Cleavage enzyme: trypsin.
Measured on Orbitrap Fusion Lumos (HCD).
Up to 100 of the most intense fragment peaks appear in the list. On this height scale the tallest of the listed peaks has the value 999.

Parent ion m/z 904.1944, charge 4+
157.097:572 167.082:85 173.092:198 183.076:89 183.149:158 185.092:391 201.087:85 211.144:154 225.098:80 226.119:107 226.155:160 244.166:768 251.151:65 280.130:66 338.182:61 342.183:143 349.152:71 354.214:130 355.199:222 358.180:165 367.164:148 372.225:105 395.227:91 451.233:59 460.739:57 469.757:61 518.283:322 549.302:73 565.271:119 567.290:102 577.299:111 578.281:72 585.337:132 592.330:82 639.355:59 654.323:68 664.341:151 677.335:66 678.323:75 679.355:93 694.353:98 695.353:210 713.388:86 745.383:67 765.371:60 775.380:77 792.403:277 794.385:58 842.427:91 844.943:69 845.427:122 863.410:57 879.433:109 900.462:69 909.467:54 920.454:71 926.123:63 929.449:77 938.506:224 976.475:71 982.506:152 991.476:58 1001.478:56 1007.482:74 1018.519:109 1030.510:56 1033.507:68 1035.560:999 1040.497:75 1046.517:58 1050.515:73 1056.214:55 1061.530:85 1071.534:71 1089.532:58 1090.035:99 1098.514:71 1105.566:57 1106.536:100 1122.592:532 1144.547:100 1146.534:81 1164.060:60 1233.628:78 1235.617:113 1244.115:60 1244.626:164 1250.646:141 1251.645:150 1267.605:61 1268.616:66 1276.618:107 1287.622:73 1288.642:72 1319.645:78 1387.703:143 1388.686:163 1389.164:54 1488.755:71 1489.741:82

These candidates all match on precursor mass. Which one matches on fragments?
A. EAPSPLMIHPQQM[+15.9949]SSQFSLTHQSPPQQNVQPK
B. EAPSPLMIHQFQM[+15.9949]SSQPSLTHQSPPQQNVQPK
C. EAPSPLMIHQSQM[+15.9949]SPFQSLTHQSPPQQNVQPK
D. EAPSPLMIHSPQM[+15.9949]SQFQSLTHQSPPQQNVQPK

(D)
The b and y ions that match come to 18 for A, 17 for B, 18 for C and 20 for D.

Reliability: 0.90
Other contenders: EAPSPLM[+15.9949]IHSPQMSQFQSLTHQSPPQQNVQPK (0.05)
Ion assignments (first sequence): 157.097 internal PS-CO, 167.082 internal PS-H2O, 173.092 a2, 183.076 b2-H2O, 183.149 internal PL-CO, 185.092 internal PS, 201.087 b2, 211.144 internal PL, 225.098 internal HS, 226.119 internal PQ, 226.155 y2-H2O, 244.166 y2, 251.151 internal IH, 280.130 b3-H2O, 338.182 internal IHS, 342.183 internal PLM, 354.214 y3-H2O, 355.199 y3-NH3, 367.164 b4-H2O, 372.225 y3, 395.227 internal PSPL, 451.233 internal PPQQ, 469.757 y8^2, 518.283 y9^2, 565.271 internal PPQQN, 567.290 internal PQQNV, 577.299 b6-H2O, 585.337 y5, 592.330 internal PLMIH, 639.355 internal PSPLMI, 664.341 internal PPQQNV, 694.353 y12^2, 695.353 internal PQQNVQ, 713.388 y6, 844.943 y15^2, 900.462 y16-NH3^2, 938.506 y8, 982.506 y17^2, 1018.519 y9-NH3, 1035.560 y9, 1046.517 y18^2, 1090.035 y19^2, 1105.566 y10-NH3, 1122.592 y10, 1233.628 y11-NH3, 1250.646 y11, 1251.645 y11 13C, 1267.605 y22-NH3^2, 1288.642 b12, 1319.645 y23^2, 1387.703 y12, 1488.755 y13